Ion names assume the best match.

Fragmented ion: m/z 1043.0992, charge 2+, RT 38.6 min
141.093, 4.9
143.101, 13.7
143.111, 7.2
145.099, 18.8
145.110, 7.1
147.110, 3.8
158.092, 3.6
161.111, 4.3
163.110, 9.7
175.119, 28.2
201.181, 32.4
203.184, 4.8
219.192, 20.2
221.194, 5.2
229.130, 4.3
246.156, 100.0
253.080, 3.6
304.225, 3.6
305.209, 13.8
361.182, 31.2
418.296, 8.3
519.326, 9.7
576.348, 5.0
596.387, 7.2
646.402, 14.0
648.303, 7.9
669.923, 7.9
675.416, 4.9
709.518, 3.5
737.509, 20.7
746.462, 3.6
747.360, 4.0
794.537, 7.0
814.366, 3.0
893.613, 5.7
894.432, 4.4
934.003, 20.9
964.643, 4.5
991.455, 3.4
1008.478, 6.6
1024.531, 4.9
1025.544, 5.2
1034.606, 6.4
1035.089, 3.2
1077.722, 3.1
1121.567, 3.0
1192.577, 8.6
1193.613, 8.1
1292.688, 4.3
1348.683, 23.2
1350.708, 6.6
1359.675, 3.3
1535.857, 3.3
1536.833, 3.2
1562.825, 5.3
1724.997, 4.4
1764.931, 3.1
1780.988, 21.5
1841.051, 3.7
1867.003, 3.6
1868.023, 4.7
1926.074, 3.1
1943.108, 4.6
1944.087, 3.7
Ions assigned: y1 at 175.119, y2 at 246.156, y3 at 361.182, y6 at 648.303, y7 at 747.360, y8 at 894.432, y9 at 1008.478, y10 at 1121.567, y11 at 1192.577, y13 at 1348.683, b1 at 737.509, b2 at 794.537, b3 at 893.613, b4 at 964.643, b5 at 1077.722, b7++ at 669.923, b11 at 1724.997, y1-NH3 at 158.092, y2-NH3 at 229.130, y9-NH3 at 991.455, a1 at 709.518, precursor-NH3++ at 1034.606
First choice: (+304.21)-K(+304.21)GVAINFVTADDAR, 99%
Calculated monoisotopic mass: 2084.1840 Da | Bond coverage: 11 of 13 | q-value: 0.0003 | Observed mass: 2084.184 Da

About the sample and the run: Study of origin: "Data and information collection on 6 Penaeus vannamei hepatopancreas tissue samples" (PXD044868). Material from Penaeus vannamei was analysed. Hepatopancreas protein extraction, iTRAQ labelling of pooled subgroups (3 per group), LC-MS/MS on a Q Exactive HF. The digesting enzyme was trypsin. Note that the instrument was Q Exactive HF.